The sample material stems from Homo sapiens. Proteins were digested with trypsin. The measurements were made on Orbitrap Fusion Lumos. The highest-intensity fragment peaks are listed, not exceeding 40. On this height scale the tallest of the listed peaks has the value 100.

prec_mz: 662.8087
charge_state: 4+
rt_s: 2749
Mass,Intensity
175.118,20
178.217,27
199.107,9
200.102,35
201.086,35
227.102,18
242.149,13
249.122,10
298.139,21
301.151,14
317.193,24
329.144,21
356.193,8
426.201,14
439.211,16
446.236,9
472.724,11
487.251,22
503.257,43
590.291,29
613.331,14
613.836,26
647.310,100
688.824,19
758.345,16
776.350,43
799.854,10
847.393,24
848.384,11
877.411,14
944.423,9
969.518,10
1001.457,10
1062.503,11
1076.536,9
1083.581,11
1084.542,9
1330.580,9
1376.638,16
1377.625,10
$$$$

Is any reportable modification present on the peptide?
No.

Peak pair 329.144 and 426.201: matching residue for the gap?
The gap is 97.057, which matches proline (P), residue mass 97.053.

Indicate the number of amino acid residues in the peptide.
Residue count: 27.

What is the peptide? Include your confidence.
GAAEPEAQLSNHLAEEGPAEGSGEAAR 99%

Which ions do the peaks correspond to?
175.118 (y1+), 199.107 (internal EP-CO), 200.102 (b3+), 201.086 (internal AE), 227.102 (internal EP), 242.149 (internal QL), 298.139 (internal AEP), 301.151 (a4+), 317.193 (y3+), 329.144 (b4+), 426.201 (b5+), 446.236 (y4+), 472.724 (y10++), 503.257 (y5+), 590.291 (y6+), 647.310 (y7+), 758.345 (y8-H2O+), 776.350 (y8+), 847.393 (y9+), 1001.457 (y11+), 1330.580 (y14+)

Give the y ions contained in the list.
y1, y3, y4, y5, y6, y7, y8, y9, y10, y11 and y14.

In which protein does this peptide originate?
Chloride intracellular channel protein 6 (CLIC6, Q96NY7), residues 405 to 431.